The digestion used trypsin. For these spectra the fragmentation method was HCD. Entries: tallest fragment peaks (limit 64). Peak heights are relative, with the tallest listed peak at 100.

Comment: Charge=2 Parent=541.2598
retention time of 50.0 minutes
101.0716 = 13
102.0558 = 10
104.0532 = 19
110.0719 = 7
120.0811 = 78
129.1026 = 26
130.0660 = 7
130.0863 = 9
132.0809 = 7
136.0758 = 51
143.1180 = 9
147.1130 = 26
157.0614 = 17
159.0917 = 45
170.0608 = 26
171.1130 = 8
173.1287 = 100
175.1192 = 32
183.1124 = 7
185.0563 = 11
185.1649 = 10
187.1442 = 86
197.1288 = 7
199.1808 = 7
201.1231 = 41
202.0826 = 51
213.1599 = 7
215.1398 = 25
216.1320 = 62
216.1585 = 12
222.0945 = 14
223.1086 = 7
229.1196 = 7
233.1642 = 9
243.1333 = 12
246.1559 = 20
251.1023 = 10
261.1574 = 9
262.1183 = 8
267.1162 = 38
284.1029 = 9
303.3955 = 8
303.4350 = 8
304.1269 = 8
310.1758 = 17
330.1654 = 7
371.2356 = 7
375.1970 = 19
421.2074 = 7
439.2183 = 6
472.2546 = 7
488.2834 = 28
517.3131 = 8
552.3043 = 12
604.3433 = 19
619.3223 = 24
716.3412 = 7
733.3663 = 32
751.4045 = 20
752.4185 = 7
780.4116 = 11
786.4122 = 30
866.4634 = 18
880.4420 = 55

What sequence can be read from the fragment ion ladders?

The 2+ precursor ion, m/z 541.2598, has neutral mass 1080.505 Da.

y-ion ladder, read starting at the C-terminus, from H2O plus a proton (19.018):
y1 175.1192: +156.1014 = R
y2 246.1559: +71.0367 = A
y3 375.1970: +129.0411 = E
y4 488.2834: +113.0864 = L/I
y5 619.3223: +131.0389 = M
y6 733.3663: +114.0440 = N
y7 880.4420: +147.0757 = F
Between the last y ion and the whole peptide (MH+): 201.07 = a gap that could be N + S

The steps fix (201.07 Da)FNMLEAR, where a mass stands for residues that they leave open. Any L could be I.

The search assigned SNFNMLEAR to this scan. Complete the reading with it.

- SN: calculated 201.075, observed 201.07
Its calculated mass is 1080.502 Da, and the precursor gives 1080.505.

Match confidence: 0.99
Marked peaks: 102.06 -> immonium E, 104.05 -> immonium M, 120.08 -> immonium F, 175.12 -> y1, 185.06 -> b2-17, 202.08 -> b2, 246.16 -> y2, 375.20 -> y3, 488.28 -> y4, 619.32 -> y5, 716.34 -> y6-17, 733.37 -> y6, 880.44 -> y7